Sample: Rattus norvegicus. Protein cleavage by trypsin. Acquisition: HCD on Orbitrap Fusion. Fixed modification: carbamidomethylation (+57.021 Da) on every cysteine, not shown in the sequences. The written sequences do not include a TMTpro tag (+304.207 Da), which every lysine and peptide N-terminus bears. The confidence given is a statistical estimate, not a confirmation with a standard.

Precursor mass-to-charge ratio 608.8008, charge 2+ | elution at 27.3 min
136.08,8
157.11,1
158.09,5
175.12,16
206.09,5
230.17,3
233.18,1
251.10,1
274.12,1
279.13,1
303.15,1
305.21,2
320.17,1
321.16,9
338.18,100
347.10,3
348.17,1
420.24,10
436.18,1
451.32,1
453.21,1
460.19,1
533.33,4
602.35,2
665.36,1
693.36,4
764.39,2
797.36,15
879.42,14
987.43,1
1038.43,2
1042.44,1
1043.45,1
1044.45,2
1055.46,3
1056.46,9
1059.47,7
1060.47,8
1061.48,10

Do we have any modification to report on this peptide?
No, nothing to report.

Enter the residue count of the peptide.
The peptide has 7 residues.

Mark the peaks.
175.12: y_1 +R
338.18: y_2 +Y
453.21: y_3 +D
797.36: y_6 +LCA
420.24: b_1 +D
533.33: b_2 +L
693.36: b_3 +C
764.39: b_4 +A
879.42: b_5 +D
157.11: y_1-H2O
158.09: y_1-NH3
320.17: y_2-H2O
321.16: y_2-NH3
436.18: y_3-NH3
665.36: a_3
274.12: int LC
347.10: int CAD
460.19: int LCAD
136.08: imm Y
305.21: whole tag

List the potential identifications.
DLCADYR [99%]

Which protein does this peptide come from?
Metabotropic glutamate receptor 7 (Grm7, P35400), residues 428 to 434; the same sequence is also encoded elsewhere (other genes: 1).

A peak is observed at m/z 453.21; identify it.
m/z 453.21, ion y_3, the last 3 residues (DYR), charge 1+.

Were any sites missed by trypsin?
No, none.

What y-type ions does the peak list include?
y1, y2, y3 and y6.